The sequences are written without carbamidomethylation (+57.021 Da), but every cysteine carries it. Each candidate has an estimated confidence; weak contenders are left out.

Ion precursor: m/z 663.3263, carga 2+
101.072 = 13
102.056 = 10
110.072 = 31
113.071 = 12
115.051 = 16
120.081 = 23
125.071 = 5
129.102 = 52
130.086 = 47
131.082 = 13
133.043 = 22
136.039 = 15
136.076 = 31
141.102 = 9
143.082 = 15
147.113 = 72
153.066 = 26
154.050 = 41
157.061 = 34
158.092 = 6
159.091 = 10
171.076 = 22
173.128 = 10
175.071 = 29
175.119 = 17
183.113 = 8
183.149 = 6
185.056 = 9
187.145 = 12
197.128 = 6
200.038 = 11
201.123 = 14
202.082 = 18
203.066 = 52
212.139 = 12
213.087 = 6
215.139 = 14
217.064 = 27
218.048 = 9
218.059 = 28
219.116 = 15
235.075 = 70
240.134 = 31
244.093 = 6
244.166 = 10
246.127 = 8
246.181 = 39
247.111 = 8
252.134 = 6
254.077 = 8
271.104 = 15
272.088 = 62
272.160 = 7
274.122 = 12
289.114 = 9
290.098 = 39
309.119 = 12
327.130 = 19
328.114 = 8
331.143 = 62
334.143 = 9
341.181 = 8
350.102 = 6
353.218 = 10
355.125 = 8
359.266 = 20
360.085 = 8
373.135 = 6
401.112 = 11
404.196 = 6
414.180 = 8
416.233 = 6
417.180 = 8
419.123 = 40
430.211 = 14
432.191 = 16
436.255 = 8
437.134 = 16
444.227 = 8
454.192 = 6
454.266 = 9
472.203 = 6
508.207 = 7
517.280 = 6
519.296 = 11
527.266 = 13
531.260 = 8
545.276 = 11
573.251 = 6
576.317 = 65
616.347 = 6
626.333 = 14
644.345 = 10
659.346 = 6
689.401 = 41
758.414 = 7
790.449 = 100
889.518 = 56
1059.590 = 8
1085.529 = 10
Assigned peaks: 129.10 is y1-H2O, 130.09 is y1-NH3, 133.04 is imm. C(cam), 147.11 is y1, 175.07 is a2, 185.06 is b2-H2O, 203.07 is b2, 246.18 is y2, 272.09 is b3-H2O, 272.16 is internal-TLG, 290.10 is b3, 331.14 is internal-LGC, 334.14 is internal-SM(+15.99)V, 350.10 is internal-N(+0.98)SM(+15.99), 359.27 is y3, 373.14 is b4-CH4SO, 419.12 is b4-H2O, 430.21 is internal-GCLV, 432.19 is internal-TLGC, 436.26 is y8-H2O^2+, 437.13 is b4, 444.23 is internal-LGCL, 472.20 is b5-CH4SO, 519.30 is y4, 573.25 is b6-CH4SO, 576.32 is y5, 689.40 is y6, 790.45 is y7, 889.52 is y8, 1059.59 is y10-CH4SO
Top hit: SN(+0.98)SM(+15.99)VTLGCLVK
Match probability: 98%
Not ruled out: -
Molecular formula: C54H96N14O20S2
Matched intensity: 49%
Neutral mass: 1324.638 Da
Stretches of unproven order: S1-N2

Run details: Sample organism: Rattus norvegicus. Conditions of this sample: method: nanoLC-MS/MS, data-dependent acquisition, label-free. The digestion used trypsin.